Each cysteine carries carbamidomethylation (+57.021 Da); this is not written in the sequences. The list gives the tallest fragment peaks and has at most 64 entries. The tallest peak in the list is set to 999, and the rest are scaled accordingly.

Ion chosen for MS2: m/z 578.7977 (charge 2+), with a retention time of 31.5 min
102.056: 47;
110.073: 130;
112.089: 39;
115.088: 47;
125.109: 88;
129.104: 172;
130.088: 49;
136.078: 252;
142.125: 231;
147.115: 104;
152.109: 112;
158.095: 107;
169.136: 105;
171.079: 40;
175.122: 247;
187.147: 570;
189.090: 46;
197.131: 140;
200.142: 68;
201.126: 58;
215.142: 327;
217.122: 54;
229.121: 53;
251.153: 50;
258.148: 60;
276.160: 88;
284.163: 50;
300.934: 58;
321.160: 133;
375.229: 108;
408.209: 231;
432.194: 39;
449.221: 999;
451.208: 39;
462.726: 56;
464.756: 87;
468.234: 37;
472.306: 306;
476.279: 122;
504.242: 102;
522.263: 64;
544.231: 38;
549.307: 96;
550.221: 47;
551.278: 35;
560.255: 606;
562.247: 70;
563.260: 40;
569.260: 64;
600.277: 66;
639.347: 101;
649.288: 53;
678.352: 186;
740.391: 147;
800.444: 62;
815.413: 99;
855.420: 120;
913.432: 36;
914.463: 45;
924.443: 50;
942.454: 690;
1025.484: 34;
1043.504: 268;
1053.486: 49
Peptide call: LTSDTYTVEK 99%
Elemental formula: C50H81N11O20 | Backbone bonds with an ion: 9 of 9 | Precursor neutral mass: 1155.581 Da | Order not fixed by the main ion series: none
Peak annotations:
102.056: 47 = immonium E;
110.073: 130 = ?;
112.089: 39 = ?;
115.088: 47 = ?;
125.109: 88 = ?;
129.104: 172 = y1-H2O;
130.088: 49 = y1-NH3;
136.078: 252 = immonium Y;
142.125: 231 = ?;
147.115: 104 = y1;
152.109: 112 = ?;
158.095: 107 = ?;
169.136: 105 = ?;
171.079: 40 = ?;
175.122: 247 = ?;
187.147: 570 = a2;
189.090: 46 = ?;
197.131: 140 = b2-H2O;
200.142: 68 = ?;
201.126: 58 = ?;
215.142: 327 = b2;
217.122: 54 = ?;
229.121: 53 = ?;
251.153: 50 = ?;
258.148: 60 = y2-H2O;
276.160: 88 = y2;
284.163: 50 = b3-H2O;
300.934: 58 = ?;
321.160: 133 = ?;
375.229: 108 = y3;
408.209: 231 = ?;
432.194: 39 = ?;
449.221: 999 = ?;
451.208: 39 = ?;
462.726: 56 = y8-H2O 2+;
464.756: 87 = ?;
468.234: 37 = ?;
472.306: 306 = ?;
476.279: 122 = y4;
504.242: 102 = ?;
522.263: 64 = ?;
544.231: 38 = ?;
549.307: 96 = ?;
550.221: 47 = ?;
551.278: 35 = ?;
560.255: 606 = ?;
562.247: 70 = ?;
563.260: 40 = ?;
569.260: 64 = ?;
600.277: 66 = ?;
639.347: 101 = y5;
649.288: 53 = ?;
678.352: 186 = ?;
740.391: 147 = y6;
800.444: 62 = ?;
815.413: 99 = ?;
855.420: 120 = y7;
913.432: 36 = ?;
914.463: 45 = ?;
924.443: 50 = y8-H2O;
942.454: 690 = y8;
1025.484: 34 = y9-H2O;
1043.504: 268 = y9;
1053.486: 49 = ?

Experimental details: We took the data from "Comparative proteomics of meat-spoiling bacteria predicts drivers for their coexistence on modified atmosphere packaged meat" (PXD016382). Sample conditions: material: bacterial cells; medium: meat simulation medium; time: exponential growth phase. Digestion protease: trypsin. Fragmentation by HCD; spectra measured on Q Exactive HF-X.